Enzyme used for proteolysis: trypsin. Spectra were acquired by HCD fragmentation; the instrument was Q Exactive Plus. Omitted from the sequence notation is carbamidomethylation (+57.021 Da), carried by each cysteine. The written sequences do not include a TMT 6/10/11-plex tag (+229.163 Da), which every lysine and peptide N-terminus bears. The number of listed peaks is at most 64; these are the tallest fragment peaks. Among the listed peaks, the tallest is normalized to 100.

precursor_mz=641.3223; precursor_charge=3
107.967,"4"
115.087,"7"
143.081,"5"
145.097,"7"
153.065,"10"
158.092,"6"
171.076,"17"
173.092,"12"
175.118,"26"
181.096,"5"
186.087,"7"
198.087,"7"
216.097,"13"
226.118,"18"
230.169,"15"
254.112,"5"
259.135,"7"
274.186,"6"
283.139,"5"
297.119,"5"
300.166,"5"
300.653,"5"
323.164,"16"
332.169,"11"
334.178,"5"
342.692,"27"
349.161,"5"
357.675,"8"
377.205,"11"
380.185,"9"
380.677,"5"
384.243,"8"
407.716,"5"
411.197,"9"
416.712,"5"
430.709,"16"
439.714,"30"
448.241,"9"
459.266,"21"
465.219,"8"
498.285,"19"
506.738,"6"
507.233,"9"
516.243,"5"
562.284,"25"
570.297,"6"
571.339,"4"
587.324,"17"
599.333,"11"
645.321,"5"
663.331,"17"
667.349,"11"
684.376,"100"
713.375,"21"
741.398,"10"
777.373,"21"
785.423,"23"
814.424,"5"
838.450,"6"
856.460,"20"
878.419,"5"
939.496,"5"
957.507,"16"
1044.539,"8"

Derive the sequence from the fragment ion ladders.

Precursor m/z 641.3223, charge 3+, neutral mass 1920.945 Da.

The y ladder begins at 19.018 (water plus a proton) and is read from the C-terminus:
y1 175.118: +156.100 = R
y2 274.186: +99.068 = V
y4 459.266: +185.080 = maybe A + N, or G + Q; order not shown
y5 587.324: +128.058 = Q
y6 684.376: +97.052 = P
y7 785.423: +101.047 = T
y8 856.460: +71.037 = A
y9 957.507: +101.047 = T
y10 1044.539: +87.032 = S
From the final y ion to the full peptide (MH+): 877.41 = a gap, not read here

b series from the N-terminal end, starting value H+ (1.007):
b1 377.205: +376.198 = M(+15.99) with the terminal +229.16
b2 448.241: +71.036 = A
b3 562.284: +114.043 = N
b4 663.331: +101.047 = T
b5 777.373: +114.042 = N
b6 878.419: +101.046 = T

The steps fix M(ox)ANTNTSTATPQ<gap 185.080>VR, where a mass stands for residues that they leave open.

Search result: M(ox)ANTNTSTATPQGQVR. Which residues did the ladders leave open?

185.080 Da is GQ, whose residues add up to 185.080.
Its calculated mass is 1920.953 Da, and the precursor gives 1920.945.

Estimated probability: 0.99
Peak assignments:
- TA-CO internal, 145.097
- y1-NH3, 158.092
- TA internal, 173.092
- y1, 175.118
- AN internal, 186.087
- NT-H2O internal, 198.087
- NT internal, 216.097
- PQ internal, 226.118
- intact tag, 230.169
- y2, 274.186
- PQG internal, 283.139
- y6-NH3^2, 334.178
- y6^2, 342.692
- b1, 377.205
- b2-CH4SO, 384.243
- PQGQ internal, 411.197
- b2, 448.241
- y4, 459.266
- b3-CH4SO, 498.285
- b3, 562.284
- y5-NH3, 570.297
- y5, 587.324
- b4-CH4SO, 599.333
- b4-H2O, 645.321
- b4, 663.331
- y6-NH3, 667.349
- y6, 684.376
- b5-CH4SO, 713.375
- b5, 777.373
- y7, 785.423
- b6-CH4SO, 814.424
- y8-H2O, 838.450
- y8, 856.460
- b6, 878.419
- y9-H2O, 939.496
- y9, 957.507
- y10, 1044.539